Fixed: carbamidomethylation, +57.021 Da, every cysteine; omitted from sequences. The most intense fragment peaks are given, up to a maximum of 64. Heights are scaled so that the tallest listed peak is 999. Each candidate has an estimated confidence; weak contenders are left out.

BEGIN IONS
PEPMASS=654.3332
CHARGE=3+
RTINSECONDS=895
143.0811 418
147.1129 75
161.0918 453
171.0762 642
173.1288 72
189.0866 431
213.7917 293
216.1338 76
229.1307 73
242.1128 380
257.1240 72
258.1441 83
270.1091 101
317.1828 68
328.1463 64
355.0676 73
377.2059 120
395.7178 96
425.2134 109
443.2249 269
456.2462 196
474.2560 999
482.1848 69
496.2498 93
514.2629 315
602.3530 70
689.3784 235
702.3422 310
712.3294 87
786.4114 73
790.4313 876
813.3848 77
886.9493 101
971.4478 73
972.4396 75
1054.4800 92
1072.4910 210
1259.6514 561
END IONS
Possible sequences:
- STAGGAKEPGDTVTSKPTEK - 99%
Calculated monoisotopic mass: 1959.9749 Da
Error: +1.5 ppm
Share of listed intensity explained: 75%
Backbone bonds with an ion: 10 of 19
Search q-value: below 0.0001
Source protein: Coatomer subunit gamma (DPMN_129937, A0A9D4JYQ5)
Taxon: Dreissena polymorpha
Precursor neutral mass: 1959.978 Da
Interpreted peaks:
- y1, 147.1129
- y3, 377.2059
- y4, 474.2560
- y5, 602.3530
- y6, 689.3784
- y7, 790.4313
- y7^2+, 395.7178
- y12, 1259.6514
- y18^2+, 886.9493
- b2, 189.0866
- b8, 702.3422
- b11, 971.4478
- b12, 1072.4910
- y2-H2O, 258.1441
- y4-H2O, 456.2462
- b2-H2O, 171.0762
- b3-H2O, 242.1128
- b12-H2O, 1054.4800
- a2, 161.0918
- int SK, 216.1338
- int AGGA, 257.1240
- int PGD, 270.1091
- int TSK, 317.1828

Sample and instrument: This sample is of Dreissena polymorpha origin. Protein digestion was performed with trypsin. Analysis was carried out on Q Exactive HF.